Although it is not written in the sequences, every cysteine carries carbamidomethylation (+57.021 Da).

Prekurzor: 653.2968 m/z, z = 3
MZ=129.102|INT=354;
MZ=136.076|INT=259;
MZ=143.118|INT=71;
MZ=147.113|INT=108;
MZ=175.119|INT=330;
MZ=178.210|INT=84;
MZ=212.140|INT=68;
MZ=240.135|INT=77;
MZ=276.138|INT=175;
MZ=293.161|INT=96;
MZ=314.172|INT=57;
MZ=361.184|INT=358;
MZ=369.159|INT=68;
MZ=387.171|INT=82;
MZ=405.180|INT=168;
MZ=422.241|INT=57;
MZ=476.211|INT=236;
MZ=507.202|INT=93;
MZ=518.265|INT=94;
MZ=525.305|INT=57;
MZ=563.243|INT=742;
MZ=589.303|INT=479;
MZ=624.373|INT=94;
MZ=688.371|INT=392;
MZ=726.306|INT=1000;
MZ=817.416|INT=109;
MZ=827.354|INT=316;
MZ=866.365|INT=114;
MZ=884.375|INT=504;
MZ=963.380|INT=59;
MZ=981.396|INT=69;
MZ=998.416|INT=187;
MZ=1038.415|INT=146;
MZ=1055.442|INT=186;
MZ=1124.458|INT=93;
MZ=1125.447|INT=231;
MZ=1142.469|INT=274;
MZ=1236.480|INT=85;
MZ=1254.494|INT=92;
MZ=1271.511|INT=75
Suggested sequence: M(+15.99)KELAVQSGNGTYSDADR
Conf.: fairly high
PTMs: oxidation on M1
Elemental formula: C79H128N24O32S
Error: -8.2 ppm
Cleavages seen: 15 of 17
Residues whose order the peaks leave open: M1-K2, A16-D17
Ion assignments: 136.08 -> immonium Y, 175.12 -> y1, 212.14 -> b2-CH4SO, 276.14 -> b2, 314.17 -> ELA internal, 361.18 -> y3, 387.17 -> b3-H2O, 405.18 -> b3, 476.21 -> y4, 518.27 -> b4, 525.31 -> b5-CH4SO, 563.24 -> y5, 589.30 -> b5, 624.37 -> b6-CH4SO, 688.37 -> b6, 726.31 -> y6, 827.35 -> y7, 866.37 -> y8-H2O, 884.38 -> y8, 981.40 -> y9-NH3, 998.42 -> y9, 1038.42 -> y10-NH3, 1055.44 -> y10, 1124.46 -> y11-H2O, 1125.45 -> y11-NH3, 1142.47 -> y11

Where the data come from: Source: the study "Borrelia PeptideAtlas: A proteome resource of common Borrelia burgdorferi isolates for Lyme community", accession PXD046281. Taxonomy: Borreliella burgdorferi. Experimental condition: run type: fraction series; strain: B31-5A4; extract: total proteome, high pH reversed-phase fractionation; fraction: fraction 7.